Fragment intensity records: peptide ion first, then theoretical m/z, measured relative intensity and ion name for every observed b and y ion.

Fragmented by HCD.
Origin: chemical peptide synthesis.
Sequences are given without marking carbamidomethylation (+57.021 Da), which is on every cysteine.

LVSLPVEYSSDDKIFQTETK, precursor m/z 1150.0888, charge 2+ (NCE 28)
213.16 [18%](b2) 248.16 [10%](y2) 300.19 [34%](b3) 377.20 [3%](y3) 413.28 [7%](b4)
478.25 [9%](y4) 606.31 [7%](y5) 753.38 [17%](y6) 845.89 [3%](y14(2+)) 866.46 [7%](y7)
943.95 [100%](y16(2+)) 994.56 [8%](y8) 1000.50 [15%](y17(2+)) 1044.01 [25%](y18(2+)) 1093.55 [2%](y19(2+))
1109.58 [9%](y9) 1224.61 [3%](y10) 1311.64 [7%](y11) 1398.67 [14%](y12) 1546.80 [2%](b14)
1561.74 [8%](y13) 1690.78 [3%](y14) 1886.90 [6%](y16)

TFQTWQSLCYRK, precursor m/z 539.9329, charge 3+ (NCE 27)
147.11 [3%](y1) 249.12 [22%](b2) 303.21 [2%](y2) 313.66 [1%](y4(2+)) 377.18 [4%](b3)
413.72 [4%](y6(2+)) 466.28 [3%](y3) 477.74 [7%](y7(2+)) 570.78 [18%](y8(2+)) 621.31 [51%](y9(2+))
626.31 [11%](y4) 685.34 [100%](y10(2+)) 739.39 [5%](y5) 758.87 [15%](y11(2+)) 826.42 [15%](y6)
954.48 [9%](y7) 1140.56 [5%](y8) 1241.61 [1%](y9)

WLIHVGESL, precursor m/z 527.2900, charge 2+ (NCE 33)
110.07 [23%](immonium H) 132.10 [71%](y1) 219.13 [100%](y2) 300.17 [36%](b2) 504.27 [20%](y5)
550.31 [17%](b4) 641.33 [47%](y6) 649.38 [36%](b5) 706.40 [14%](b6) 754.41 [73%](y7)
835.45 [40%](b7) 867.49 [55%](y8) 922.48 [41%](b8)

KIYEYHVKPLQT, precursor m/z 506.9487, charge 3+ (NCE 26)
120.07 [95%](y1) 242.19 [16%](b2) 248.12 [16%](y2) 411.75 [21%](y7(2+)) 417.71 [58%](b6(2+))
458.26 [37%](y4) 493.28 [53%](y8(2+)) 531.29 [5%](b8(2+)) 534.29 [26%](b4) 557.80 [5%](y9(2+))
586.36 [32%](y5) 636.36 [63%](b10(2+)) 639.33 [100%](y10(2+)) 685.42 [42%](y6) 695.87 [95%](y11(2+))
697.36 [21%](b5) 700.39 [95%](b11(2+)) 822.48 [11%](y7) 834.41 [16%](b6) 933.48 [16%](b7)

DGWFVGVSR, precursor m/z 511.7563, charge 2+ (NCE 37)
173.06 [3%](b2) 175.12 [12%](y1) 262.15 [7%](y2) 359.14 [29%](b3) 361.22 [4%](y3)
418.24 [71%](y4) 506.20 [4%](b4) 517.31 [72%](y5) 664.38 [100%](y6) 850.46 [3%](y7)

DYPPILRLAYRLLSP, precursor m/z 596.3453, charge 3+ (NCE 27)
116.07 [2%](y1) 279.10 [9%](b2) 657.92 [4%](y11(2+)) 706.44 [53%](y12(2+)) 754.97 [100%](y13(2+))

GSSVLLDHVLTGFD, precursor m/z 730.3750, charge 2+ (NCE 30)
134.04 [17%](y1) 281.11 [100%](y2) 331.16 [12%](b4) 338.13 [19%](y3) 439.18 [33%](y4)
552.27 [11%](y5) 590.32 [16%](b12(2+)) 809.42 [33%](b8) 903.42 [21%](y8) 908.48 [61%](b9)
1016.50 [25%](y9) 1021.57 [69%](b10) 1122.62 [25%](b11) 1129.59 [42%](y10) 1179.64 [56%](b12)

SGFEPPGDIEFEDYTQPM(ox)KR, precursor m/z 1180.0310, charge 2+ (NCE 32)
175.12 [6%](y1) 292.13 [8%](b3) 421.17 [4%](b4) 518.22 [3%](b5) 547.30 [11%](y4)
615.28 [1%](b6) 672.30 [1%](b7) 675.36 [2%](y5) 776.41 [3%](y6) 786.87 [1%](y12(2+))
872.90 [2%](y14(2+)) 900.41 [2%](b9) 921.42 [8%](y15(2+)) 939.47 [7%](y7) 969.95 [100%](y16(2+))
1029.45 [2%](b10) 1054.50 [3%](y8) 1176.52 [2%](b11) 1183.54 [4%](y9) 1330.61 [4%](y10)
1459.65 [4%](y11) 1572.74 [3%](y12) 1687.76 [1%](y13) 1938.89 [3%](y16)

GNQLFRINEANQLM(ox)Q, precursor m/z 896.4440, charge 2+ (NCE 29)
147.08 [16%](y1) 172.07 [4%](b2) 294.11 [100%](y2) 300.13 [15%](b3) 407.20 [25%](y3)
413.21 [6%](b4) 535.25 [5%](y4) 536.78 [1%](b9(2+)) 560.28 [2%](b5) 572.30 [3%](b10(2+))
629.32 [8%](b11(2+)) 649.30 [6%](y5) 693.35 [27%](b12(2+)) 716.38 [17%](b6) 720.33 [3%](y6)
749.89 [13%](b13(2+)) 823.41 [4%](b14(2+)) 829.47 [15%](b7) 849.38 [1%](y7) 943.51 [16%](b8)
963.42 [2%](y8) 1072.55 [25%](b9) 1143.59 [26%](b10) 1232.61 [4%](y10) 1257.63 [25%](b11)
1379.67 [5%](y11) 1385.69 [30%](b12) 1492.76 [2%](y12) 1498.78 [43%](b13) 1645.81 [4%](b14)

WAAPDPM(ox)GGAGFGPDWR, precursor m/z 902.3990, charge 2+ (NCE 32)
175.12 [9%](y1) 258.12 [45%](b2) 329.16 [23%](b3) 361.20 [100%](y2) 541.24 [3%](b5)
573.28 [6%](y4) 583.76 [2%](y11(2+)) 630.30 [26%](y5) 632.28 [97%](y12(2+)) 689.80 [4%](y13(2+))
738.32 [24%](y14(2+)) 773.84 [15%](y15(2+)) 777.37 [9%](y6) 834.39 [26%](y7) 905.43 [8%](y8)
962.45 [11%](y9) 1019.47 [45%](y10) 1166.50 [6%](y11) 1263.56 [34%](y12) 1378.58 [5%](y13)
1475.64 [11%](y14)

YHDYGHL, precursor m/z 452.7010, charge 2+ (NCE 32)
132.10 [9%](y1) 269.16 [33%](y2) 301.13 [68%](b2) 326.18 [17%](y3) 371.17 [100%](y6(2+))
387.15 [8%](b6(2+)) 416.16 [16%](b3) 489.25 [18%](y4) 579.22 [2%](b4) 604.27 [51%](y5)
636.24 [19%](b5) 741.33 [11%](y6) 773.30 [4%](b6)

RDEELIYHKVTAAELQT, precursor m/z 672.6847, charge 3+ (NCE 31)
120.07 [17%](y1) 248.12 [22%](y2) 272.14 [4%](b2) 361.21 [2%](y3) 378.70 [1%](b6(2+))
401.18 [3%](b3) 528.76 [5%](b8(2+)) 530.22 [7%](b4) 592.81 [18%](b9(2+)) 642.34 [17%](b10(2+))
643.30 [15%](b5) 692.86 [7%](b11(2+)) 728.38 [18%](b12(2+)) 733.37 [1%](y7) 756.39 [23%](b6)
763.90 [27%](b13(2+)) 828.42 [100%](b14(2+)) 884.97 [50%](b15(2+)) 919.45 [14%](b7) 948.99 [5%](b16(2+))
1056.51 [13%](b8) 1184.61 [1%](b9)

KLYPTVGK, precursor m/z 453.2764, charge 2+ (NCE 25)
147.11 [14%](y1) 204.13 [23%](y2) 242.19 [18%](b2) 303.20 [7%](y3) 332.69 [1%](y6(2+))
404.25 [4%](y4) 405.25 [15%](b3) 501.30 [68%](y5) 502.30 [12%](b4) 603.35 [4%](b5)
664.37 [100%](y6) 702.42 [11%](b6) 759.44 [8%](b7) 777.45 [79%](y7)